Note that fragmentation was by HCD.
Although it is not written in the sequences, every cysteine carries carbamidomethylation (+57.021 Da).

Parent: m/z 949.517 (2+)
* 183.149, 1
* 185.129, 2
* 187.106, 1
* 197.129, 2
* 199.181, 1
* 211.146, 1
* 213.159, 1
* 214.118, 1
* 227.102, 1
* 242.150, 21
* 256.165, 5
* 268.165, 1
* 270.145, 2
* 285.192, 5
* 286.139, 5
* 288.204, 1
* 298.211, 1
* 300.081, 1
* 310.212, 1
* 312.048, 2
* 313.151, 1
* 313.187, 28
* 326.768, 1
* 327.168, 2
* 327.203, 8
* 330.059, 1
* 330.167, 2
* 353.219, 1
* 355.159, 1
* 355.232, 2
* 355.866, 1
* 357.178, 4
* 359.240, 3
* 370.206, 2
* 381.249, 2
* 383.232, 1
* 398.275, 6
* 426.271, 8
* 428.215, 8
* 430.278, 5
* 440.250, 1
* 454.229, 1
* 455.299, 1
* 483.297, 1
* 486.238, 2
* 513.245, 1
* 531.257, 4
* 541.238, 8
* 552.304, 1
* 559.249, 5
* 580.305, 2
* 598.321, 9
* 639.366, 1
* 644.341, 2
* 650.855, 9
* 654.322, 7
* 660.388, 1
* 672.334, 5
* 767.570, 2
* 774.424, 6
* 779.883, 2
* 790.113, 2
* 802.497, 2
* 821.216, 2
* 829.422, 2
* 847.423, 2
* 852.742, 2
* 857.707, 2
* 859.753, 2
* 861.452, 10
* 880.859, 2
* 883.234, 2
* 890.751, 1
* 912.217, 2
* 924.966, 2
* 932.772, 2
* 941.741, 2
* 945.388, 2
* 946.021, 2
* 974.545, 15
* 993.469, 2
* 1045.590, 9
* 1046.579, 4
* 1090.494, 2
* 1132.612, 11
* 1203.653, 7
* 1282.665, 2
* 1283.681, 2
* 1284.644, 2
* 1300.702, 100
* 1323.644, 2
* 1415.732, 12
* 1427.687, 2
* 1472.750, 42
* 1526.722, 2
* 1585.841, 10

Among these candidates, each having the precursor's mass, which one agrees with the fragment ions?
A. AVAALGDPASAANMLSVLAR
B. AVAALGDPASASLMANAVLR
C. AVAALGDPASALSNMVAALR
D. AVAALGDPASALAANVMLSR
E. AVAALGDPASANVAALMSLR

Choice C, AVAALGDPASALSNMVAALR. How many b and y ions does each candidate match? 15 for A, 16 for B, 20 for C, 15 for D and 15 for E.

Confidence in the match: confident
Ions assigned: 185.129 = int. AL, 242.150 = b3, 256.165 = int. AAL, 285.192 = a4, 286.139 = int. LGD, 288.204 = y2, 313.187 = b4, 327.168 = int. PASA, 355.232 = int. VAAL, 357.178 = int. ALGD, 359.240 = y3, 398.275 = a5, 426.271 = b5, 430.278 = y4, 440.250 = int. PASAL, 455.299 = a6, 483.297 = b6, 580.305 = b7-H2O, 598.321 = b7, 650.855 = y13++, 660.388 = y6, 774.424 = y7, 861.452 = y8, 974.545 = y9, 1045.590 = y10, 1132.612 = y11, 1203.653 = y12, 1283.681 = y13-NH3, 1300.702 = y13, 1415.732 = y14, 1472.750 = y15, 1585.841 = y16